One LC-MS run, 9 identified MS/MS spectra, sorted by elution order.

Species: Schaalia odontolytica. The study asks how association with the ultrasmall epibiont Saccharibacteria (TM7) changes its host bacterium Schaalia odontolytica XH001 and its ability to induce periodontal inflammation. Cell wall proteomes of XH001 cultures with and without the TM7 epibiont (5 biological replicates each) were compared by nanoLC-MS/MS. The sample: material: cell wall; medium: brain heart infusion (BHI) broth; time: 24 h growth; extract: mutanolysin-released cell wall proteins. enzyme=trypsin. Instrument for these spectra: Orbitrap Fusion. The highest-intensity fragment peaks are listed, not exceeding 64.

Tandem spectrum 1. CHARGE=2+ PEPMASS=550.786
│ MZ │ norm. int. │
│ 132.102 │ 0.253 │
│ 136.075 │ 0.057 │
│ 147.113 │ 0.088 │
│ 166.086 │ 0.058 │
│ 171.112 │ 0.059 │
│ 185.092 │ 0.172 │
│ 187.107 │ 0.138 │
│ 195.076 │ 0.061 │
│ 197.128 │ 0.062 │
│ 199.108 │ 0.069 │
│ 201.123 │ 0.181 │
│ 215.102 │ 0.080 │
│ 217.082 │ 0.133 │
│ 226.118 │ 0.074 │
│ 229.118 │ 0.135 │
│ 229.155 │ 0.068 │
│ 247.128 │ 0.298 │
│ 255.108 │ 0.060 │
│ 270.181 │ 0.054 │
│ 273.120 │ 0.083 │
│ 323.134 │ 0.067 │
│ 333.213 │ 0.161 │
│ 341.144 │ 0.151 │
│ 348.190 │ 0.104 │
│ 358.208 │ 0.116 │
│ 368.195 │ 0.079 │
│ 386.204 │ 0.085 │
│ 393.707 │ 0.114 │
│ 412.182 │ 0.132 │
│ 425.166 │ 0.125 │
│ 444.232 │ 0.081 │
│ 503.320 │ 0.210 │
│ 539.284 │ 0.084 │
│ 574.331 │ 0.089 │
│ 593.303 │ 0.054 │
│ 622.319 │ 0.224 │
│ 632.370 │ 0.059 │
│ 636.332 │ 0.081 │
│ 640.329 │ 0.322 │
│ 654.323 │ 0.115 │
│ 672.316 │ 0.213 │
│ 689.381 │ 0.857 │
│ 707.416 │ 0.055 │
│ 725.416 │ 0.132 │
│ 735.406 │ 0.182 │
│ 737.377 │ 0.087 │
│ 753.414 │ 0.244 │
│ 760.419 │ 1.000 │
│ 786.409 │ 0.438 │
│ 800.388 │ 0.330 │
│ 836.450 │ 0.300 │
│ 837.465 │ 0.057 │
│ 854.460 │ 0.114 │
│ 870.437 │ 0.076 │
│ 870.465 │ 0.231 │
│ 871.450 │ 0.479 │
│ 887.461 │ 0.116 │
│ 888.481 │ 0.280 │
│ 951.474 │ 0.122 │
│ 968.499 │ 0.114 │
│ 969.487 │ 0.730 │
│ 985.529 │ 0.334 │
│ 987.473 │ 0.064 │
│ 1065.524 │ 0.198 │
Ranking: {"DPQAGEGISVK": 0.99}
Modified residues: none | Precursor neutral mass: 1099.557 Da
Annotation:
y1 147.11
a2 185.09
b2-H2O 195.08
y2-NH3 229.16
b3-H2O 323.13
y3 333.21
b3 341.14
b4 412.18
y5 503.32
y7 689.38
y8 760.42
y9-H2O 870.47
y9-NH3 871.45
y9 888.48
y10-NH3 968.50
y10 985.53

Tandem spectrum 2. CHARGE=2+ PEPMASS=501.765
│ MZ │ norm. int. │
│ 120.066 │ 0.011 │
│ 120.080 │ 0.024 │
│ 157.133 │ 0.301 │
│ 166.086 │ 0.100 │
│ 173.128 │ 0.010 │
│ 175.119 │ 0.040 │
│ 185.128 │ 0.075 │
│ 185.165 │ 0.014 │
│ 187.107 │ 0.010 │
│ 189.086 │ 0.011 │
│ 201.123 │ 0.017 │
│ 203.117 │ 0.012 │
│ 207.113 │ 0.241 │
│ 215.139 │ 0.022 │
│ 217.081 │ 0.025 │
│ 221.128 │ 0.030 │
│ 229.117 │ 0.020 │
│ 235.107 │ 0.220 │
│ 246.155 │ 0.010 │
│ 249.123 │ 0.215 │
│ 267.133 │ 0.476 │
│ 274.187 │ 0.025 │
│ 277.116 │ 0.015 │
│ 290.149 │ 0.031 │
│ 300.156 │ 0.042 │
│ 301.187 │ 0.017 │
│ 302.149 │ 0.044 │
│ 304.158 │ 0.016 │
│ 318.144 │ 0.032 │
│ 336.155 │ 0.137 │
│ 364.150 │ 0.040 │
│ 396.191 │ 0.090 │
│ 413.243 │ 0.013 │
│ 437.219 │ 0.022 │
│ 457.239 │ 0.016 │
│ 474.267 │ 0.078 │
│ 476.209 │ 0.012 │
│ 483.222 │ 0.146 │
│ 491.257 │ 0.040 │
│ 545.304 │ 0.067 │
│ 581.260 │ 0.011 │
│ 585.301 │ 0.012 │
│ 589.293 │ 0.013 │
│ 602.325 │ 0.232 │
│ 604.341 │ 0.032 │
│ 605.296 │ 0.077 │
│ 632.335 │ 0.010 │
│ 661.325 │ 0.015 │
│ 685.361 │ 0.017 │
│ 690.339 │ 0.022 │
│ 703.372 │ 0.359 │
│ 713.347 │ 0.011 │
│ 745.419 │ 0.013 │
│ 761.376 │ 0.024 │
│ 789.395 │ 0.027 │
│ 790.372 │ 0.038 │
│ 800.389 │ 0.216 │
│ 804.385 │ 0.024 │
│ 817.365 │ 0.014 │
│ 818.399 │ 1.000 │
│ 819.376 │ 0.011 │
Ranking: {"AIDTGAGLER": 0.99}
Modified residues: none | Precursor neutral mass: 1001.515 Da
Annotation:
a2 157.13
y1 175.12
b2 185.13
internal DT-CO 189.09
internal ID-CO 201.12
internal DT 217.08
internal ID 229.12
b3 300.16
y2 304.16
y4-NH3 457.24
y4 474.27
y5 545.30
y6-NH3 585.30
y6 602.33
y7-H2O 685.36
y7 703.37
y8-H2O 800.39
y8 818.40

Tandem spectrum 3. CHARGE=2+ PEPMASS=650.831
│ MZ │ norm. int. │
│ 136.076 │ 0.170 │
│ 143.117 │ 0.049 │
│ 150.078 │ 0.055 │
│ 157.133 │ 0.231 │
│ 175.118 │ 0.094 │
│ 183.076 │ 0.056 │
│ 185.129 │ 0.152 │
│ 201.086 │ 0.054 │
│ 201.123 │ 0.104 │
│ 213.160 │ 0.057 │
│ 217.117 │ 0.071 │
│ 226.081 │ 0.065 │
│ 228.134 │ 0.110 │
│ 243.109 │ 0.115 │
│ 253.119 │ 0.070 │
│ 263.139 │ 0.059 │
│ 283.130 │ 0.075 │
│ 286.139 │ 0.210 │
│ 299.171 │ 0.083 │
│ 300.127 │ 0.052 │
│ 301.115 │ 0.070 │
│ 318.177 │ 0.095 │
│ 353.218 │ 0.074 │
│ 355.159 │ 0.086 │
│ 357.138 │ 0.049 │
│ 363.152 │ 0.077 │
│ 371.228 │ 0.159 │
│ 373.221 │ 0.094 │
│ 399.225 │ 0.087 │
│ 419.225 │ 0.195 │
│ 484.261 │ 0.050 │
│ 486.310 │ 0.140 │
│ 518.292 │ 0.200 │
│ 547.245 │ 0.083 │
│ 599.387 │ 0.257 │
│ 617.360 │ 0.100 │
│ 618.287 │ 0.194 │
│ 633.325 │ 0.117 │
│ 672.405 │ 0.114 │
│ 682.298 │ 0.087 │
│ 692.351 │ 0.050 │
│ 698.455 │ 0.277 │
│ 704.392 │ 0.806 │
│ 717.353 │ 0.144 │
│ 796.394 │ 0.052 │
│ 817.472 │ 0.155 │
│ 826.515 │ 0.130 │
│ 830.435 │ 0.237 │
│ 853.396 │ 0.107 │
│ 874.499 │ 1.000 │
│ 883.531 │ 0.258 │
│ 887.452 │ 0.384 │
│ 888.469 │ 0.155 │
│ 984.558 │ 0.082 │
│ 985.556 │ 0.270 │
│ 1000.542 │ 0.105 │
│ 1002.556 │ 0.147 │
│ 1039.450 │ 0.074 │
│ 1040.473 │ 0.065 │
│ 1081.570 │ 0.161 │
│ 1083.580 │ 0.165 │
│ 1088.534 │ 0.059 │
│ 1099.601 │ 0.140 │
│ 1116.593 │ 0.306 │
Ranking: {"GDQIGLVAGDAER": 0.90}
Modified residues: none | Precursor neutral mass: 1299.647 Da
Annotation:
y1 175.12
b3 301.12
y5 547.25
y6 618.29
y7 717.35
y8 830.44
y9 887.45
y10 1000.54

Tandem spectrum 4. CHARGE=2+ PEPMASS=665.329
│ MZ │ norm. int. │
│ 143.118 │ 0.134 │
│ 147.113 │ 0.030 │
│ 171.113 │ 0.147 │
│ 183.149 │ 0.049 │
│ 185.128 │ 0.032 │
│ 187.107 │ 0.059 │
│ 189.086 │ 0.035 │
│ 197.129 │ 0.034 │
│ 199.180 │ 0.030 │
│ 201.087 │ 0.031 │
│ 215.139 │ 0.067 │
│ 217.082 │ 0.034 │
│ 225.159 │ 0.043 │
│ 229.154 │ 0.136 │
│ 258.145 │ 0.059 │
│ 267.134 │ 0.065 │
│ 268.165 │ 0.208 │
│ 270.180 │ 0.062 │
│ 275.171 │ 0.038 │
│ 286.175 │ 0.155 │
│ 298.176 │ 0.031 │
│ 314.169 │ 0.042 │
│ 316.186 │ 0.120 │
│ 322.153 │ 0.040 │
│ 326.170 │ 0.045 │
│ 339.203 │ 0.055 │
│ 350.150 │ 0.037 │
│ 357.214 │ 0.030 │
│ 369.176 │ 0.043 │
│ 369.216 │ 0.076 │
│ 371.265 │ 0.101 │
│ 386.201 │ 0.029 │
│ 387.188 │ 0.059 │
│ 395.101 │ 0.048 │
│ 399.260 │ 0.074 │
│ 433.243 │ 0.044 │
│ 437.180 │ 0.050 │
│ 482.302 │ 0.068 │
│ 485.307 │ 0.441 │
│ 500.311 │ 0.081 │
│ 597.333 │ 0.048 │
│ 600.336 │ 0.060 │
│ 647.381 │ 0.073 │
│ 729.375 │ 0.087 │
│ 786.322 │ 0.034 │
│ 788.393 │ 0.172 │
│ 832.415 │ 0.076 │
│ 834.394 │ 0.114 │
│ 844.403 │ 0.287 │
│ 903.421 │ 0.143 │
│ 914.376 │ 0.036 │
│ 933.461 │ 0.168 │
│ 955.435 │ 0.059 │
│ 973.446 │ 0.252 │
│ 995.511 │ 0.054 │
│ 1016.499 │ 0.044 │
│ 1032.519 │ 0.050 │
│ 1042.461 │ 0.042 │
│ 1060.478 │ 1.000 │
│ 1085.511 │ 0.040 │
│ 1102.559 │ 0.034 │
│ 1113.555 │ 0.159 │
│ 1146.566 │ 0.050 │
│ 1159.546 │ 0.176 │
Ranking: {"GLVSEDEDPLQK": 0.99}
Modified residues: none | Precursor neutral mass: 1328.643 Da
Annotation:
a2 143.12
y1 147.11
b2 171.11
internal VS 187.11
internal SE-CO 189.09
internal SE 217.08
y2-NH3 258.15
b3 270.18
y2 275.17
internal DPL 326.17
b4-H2O 339.20
b4 357.21
y4 485.31
y5 600.34
y6 729.38
y7 844.40
y8-H2O 955.44
y8 973.45
y9-H2O 1042.46
y9 1060.48
y10 1159.55

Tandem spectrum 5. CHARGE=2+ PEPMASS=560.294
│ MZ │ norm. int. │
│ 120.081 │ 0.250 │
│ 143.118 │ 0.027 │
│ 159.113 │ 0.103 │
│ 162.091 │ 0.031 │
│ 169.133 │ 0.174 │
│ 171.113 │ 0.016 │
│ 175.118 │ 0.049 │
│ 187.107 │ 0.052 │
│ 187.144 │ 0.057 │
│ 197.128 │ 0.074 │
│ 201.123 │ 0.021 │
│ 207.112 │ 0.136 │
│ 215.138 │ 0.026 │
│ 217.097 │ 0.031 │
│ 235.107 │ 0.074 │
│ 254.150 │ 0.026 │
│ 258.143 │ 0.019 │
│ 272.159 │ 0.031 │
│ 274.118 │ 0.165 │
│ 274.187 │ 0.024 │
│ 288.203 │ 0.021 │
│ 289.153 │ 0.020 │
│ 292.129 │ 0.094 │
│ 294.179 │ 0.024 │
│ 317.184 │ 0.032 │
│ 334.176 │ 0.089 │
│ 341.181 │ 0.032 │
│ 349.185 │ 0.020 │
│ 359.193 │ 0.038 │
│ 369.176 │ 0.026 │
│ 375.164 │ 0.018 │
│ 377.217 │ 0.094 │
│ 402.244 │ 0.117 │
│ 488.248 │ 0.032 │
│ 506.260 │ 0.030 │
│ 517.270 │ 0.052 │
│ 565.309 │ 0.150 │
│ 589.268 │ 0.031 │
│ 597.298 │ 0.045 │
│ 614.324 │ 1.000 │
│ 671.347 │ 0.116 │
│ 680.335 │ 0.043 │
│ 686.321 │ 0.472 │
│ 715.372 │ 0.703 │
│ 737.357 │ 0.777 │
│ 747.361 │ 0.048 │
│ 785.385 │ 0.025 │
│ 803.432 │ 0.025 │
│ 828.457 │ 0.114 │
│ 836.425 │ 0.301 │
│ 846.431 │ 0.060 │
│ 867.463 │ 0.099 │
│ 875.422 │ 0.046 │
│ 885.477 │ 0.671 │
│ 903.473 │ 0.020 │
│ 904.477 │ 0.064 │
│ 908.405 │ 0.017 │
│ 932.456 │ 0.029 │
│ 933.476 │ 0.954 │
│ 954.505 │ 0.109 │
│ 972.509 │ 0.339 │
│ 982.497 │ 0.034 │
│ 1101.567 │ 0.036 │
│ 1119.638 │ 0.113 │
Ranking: {"FSGLTPDQVR": 0.99}
Modified residues: none | Precursor neutral mass: 1118.573 Da
Annotation:
imm F 120.08
internal GL-CO 143.12
internal GL 171.11
y1 175.12
internal LT-CO 187.14
internal LT-H2O 197.13
a2 207.11
internal LT 215.14
b2-H2O 217.10
b2 235.11
internal GLT-H2O 254.15
internal SGL 258.14
internal GLT 272.16
b3-H2O 274.12
y2 274.19
b3 292.13
y6-H2O²⁺ 349.19
internal SGLT 359.19
y3 402.24
b5-H2O 488.25
b5 506.26
y4 517.27
y5-NH3 597.30
y5 614.32
y6 715.37
y7 828.46
y8-H2O 867.46
y8 885.48
y9-H2O 954.51
y9 972.51

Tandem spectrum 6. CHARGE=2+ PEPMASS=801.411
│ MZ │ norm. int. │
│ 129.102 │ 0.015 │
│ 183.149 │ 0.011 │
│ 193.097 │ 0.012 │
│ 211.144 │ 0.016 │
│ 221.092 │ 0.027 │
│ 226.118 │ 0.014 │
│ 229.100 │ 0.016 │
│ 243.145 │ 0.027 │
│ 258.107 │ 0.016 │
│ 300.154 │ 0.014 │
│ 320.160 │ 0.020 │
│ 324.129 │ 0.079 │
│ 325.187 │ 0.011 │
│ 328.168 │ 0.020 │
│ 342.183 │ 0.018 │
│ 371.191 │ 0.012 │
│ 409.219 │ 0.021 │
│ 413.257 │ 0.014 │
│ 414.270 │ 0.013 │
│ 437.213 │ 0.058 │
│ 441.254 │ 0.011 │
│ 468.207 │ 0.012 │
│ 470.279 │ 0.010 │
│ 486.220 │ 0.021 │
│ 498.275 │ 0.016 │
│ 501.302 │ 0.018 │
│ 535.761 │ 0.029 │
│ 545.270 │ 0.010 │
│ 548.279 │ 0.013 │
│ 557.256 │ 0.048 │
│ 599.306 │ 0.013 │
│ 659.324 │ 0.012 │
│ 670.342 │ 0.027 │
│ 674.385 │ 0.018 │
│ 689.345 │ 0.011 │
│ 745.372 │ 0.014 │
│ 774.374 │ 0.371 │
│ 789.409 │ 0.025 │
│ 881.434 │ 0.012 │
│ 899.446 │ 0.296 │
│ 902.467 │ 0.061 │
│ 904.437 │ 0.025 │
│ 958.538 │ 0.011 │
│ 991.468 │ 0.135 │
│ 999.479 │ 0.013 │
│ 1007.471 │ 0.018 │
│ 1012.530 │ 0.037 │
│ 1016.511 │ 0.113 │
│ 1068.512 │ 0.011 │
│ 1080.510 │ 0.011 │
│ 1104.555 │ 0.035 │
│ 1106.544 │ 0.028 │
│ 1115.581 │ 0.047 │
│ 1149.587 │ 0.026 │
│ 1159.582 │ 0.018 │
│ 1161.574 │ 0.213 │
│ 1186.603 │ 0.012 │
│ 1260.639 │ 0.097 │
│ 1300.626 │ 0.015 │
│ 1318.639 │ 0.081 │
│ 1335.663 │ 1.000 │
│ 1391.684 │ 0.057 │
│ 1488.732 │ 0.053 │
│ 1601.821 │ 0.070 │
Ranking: {"LPMVGISDDEVSALR": 0.99}
Modified residues: none | Precursor neutral mass: 1600.807 Da
Annotation:
a2 183.15
b2 211.14
internal PMV 328.17
b3 342.18
a4 413.26
b4 441.25
a5 470.28
b5 498.28
y6 674.39
y7 789.41
y8 904.44
y9 991.47
y10 1104.56
y11 1161.57
y12 1260.64
y13 1391.68
y14 1488.73
precursor 1601.82

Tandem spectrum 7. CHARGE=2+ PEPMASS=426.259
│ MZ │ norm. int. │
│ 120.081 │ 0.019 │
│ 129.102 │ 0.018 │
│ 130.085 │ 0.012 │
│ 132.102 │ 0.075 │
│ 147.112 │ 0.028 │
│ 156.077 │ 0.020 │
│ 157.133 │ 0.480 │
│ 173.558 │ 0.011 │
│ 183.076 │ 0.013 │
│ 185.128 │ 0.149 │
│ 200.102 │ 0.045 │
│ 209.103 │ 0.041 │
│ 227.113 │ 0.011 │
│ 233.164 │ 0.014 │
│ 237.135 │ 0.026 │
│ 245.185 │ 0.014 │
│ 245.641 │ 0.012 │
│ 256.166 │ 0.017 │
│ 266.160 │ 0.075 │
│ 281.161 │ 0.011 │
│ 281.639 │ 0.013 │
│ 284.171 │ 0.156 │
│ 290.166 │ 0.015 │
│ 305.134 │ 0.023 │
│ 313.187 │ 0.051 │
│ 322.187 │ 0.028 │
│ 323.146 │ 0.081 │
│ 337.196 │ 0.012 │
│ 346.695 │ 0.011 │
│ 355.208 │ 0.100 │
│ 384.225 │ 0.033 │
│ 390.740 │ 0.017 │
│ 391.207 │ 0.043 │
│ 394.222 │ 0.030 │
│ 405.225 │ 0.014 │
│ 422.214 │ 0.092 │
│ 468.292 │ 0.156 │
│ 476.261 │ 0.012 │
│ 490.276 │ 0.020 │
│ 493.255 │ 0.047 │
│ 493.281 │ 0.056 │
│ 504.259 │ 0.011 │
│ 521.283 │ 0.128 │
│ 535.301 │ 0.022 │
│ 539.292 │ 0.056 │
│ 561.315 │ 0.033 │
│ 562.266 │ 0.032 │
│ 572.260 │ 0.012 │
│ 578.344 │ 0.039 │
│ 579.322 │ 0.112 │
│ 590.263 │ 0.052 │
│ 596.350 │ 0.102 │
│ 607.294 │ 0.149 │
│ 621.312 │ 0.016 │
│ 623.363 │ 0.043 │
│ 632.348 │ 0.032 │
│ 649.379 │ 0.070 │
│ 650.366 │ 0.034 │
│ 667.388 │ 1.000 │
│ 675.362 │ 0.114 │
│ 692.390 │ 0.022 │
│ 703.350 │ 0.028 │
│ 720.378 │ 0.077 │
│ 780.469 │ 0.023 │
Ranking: {"AIAQLAHK": 0.99}
Modified residues: none | Precursor neutral mass: 850.503 Da
Annotation:
y1-H2O 129.10
y1-NH3 130.09
y1 147.11
a2 157.13
b2 185.13
internal AQ 200.10
internal AH 209.10
b3 256.17
y2-H2O 266.16
y2 284.17
y5-NH3²⁺ 290.17
internal IAQ 313.19
internal LAH 322.19
y3-H2O 337.20
y3 355.21
b4 384.23
y7²⁺ 390.74
y4 468.29
y5-NH3 579.32
y5 596.35
y6-NH3 650.37
y6 667.39
y7 780.47

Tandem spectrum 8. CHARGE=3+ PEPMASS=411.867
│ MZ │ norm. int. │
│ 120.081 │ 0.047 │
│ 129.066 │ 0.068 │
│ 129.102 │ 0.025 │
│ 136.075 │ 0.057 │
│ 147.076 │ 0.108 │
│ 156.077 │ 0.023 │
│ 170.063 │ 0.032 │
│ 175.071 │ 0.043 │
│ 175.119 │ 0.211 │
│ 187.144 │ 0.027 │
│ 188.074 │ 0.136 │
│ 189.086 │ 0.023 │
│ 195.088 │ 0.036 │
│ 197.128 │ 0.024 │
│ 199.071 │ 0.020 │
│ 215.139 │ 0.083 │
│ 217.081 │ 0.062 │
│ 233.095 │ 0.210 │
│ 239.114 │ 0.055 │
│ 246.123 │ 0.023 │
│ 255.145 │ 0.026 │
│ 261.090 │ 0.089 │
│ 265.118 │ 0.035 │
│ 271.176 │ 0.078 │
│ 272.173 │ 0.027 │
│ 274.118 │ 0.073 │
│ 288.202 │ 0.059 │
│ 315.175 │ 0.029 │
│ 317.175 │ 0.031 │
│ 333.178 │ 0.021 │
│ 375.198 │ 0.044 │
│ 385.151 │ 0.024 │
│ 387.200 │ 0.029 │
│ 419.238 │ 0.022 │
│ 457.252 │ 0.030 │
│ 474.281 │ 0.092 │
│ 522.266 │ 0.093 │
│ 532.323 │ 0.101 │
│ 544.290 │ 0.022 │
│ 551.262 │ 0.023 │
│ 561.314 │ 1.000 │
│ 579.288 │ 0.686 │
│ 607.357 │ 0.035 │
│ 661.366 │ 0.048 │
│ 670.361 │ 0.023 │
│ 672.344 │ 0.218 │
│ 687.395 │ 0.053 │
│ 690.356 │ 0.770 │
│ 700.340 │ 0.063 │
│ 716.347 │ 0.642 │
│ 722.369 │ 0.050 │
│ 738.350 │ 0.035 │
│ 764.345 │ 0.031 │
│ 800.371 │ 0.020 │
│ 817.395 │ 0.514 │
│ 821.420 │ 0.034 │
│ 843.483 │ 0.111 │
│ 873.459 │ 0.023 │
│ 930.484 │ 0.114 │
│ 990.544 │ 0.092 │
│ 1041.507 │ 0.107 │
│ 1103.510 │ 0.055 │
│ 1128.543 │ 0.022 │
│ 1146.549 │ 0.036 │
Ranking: {"SSEITHGFAER": 0.99}
Modified residues: none | Precursor neutral mass: 1232.579 Da
Annotation:
imm F 120.08
a2 147.08
b2 175.07
y1 175.12
y3 375.20
y4 522.27
y5 579.29
y6 716.35
y7-NH3 800.37
y7 817.40
y8 930.48
y9-H2O 1041.51
y10-H2O 1128.54
y10 1146.55

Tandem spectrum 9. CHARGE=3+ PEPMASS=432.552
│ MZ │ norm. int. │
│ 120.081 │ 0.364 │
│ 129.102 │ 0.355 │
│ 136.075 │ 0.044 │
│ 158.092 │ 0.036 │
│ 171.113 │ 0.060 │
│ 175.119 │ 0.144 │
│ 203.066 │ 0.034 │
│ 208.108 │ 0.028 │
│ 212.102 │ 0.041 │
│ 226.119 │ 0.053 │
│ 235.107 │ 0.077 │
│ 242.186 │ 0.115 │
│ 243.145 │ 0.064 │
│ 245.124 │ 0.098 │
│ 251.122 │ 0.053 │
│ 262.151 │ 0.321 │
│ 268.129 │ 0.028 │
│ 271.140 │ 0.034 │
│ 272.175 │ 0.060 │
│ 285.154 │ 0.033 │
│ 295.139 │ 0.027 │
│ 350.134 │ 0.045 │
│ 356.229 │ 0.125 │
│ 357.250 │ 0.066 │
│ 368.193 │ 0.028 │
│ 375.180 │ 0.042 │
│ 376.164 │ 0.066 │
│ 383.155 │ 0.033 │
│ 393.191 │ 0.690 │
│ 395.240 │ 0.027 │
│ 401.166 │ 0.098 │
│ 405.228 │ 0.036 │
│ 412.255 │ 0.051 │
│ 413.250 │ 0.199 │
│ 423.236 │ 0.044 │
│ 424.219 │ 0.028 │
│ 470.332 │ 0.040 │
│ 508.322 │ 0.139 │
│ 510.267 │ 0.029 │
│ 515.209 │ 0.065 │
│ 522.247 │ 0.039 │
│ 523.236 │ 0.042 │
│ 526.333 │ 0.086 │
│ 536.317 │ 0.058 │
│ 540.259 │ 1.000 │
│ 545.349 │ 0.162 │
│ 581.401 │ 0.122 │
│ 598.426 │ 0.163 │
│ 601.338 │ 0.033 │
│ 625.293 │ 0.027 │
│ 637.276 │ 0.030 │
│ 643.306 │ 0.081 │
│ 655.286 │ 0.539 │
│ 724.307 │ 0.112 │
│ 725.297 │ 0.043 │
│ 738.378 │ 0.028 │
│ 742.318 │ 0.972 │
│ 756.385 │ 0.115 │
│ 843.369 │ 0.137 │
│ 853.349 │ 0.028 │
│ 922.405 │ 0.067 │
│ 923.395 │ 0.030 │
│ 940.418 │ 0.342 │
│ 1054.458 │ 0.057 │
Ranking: {"LKNPTSDFMSR": 0.98}
Modified residues: none | Precursor neutral mass: 1294.634 Da
Annotation:
imm F 120.08
y1-NH3 158.09
y1 175.12
internal SD 203.07
internal NP 212.10
b2 242.19
internal KN 243.15
y2-NH3 245.12
y2 262.15
internal SDF 350.13
b3 356.23
y3-H2O 375.18
y3-NH3 376.16
y3 393.19
internal PTSD 401.17
y4-H2O 522.25
y4-NH3 523.24
b5-H2O 536.32
y4 540.26
y5-H2O 637.28
y5 655.29
y6-H2O 724.31
y6-NH3 725.30
b7-H2O 738.38
y6 742.32
b7 756.39
y7 843.37
y8-H2O 922.41
y8-NH3 923.40
y8 940.42
y9 1054.46